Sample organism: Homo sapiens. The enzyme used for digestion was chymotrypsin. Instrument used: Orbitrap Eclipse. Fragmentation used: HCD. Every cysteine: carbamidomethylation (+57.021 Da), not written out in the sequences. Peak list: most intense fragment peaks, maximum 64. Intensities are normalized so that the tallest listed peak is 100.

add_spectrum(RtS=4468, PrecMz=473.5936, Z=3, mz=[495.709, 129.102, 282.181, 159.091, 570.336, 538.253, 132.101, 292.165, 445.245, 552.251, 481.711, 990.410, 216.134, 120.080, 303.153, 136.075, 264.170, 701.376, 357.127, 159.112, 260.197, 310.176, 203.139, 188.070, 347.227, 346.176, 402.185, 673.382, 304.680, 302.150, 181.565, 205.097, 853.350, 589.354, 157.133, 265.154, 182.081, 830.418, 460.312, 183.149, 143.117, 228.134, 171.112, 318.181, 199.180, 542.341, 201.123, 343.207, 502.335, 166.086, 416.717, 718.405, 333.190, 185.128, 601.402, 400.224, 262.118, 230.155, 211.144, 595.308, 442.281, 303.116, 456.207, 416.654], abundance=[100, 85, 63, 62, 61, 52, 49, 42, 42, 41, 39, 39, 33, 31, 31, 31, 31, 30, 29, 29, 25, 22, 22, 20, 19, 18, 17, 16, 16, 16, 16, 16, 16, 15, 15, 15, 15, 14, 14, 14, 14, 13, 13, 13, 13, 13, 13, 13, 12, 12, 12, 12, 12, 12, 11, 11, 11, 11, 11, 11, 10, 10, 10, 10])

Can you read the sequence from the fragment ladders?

Neutral mass 1417.759 Da (precursor m/z 473.5936, 3+).

y series, read from the C-terminus, beginning at water plus a proton (19.018):
y1 132.101: +113.083 = L/I
y2 260.197: +128.096 = K
y3 347.227: +87.030 = S
y4 460.312: +113.085 = L/I
y5 589.354: +129.042 = E
The gap from the last y ion to the whole peptide (MH+) is 829.41, which corresponds to an open gap

With a proton (1.007) as the starting point, the b ladder from the N-terminus reads:
b(n) 343.207: +342.200 = maybe R + W; order not shown
b(n) 442.281: +99.074 = V
b(n) 570.336: +128.055 = Q
b(n) 701.376: +131.040 = M
b(n) 830.418: +129.042 = E

So far the sequence reads (342.200 Da)VQMEELSKL, with masses in place of the unread parts. Any L could be I.

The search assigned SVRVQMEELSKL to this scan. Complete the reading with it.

SVR weighs 342.202, for the gap of 342.200.
The peptide's calculated mass is 1417.760 Da.

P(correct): 99%
Assigned peaks: 570.336 b5 | 132.101 y1 | 701.376 b6 | 159.112 a2 | 260.197 y2 | 347.227 y3 | 673.382 a6 | 589.354 y5 | 830.418 b7 | 460.312 y4 | 542.341 a5 | 343.207 b3 | 442.281 b4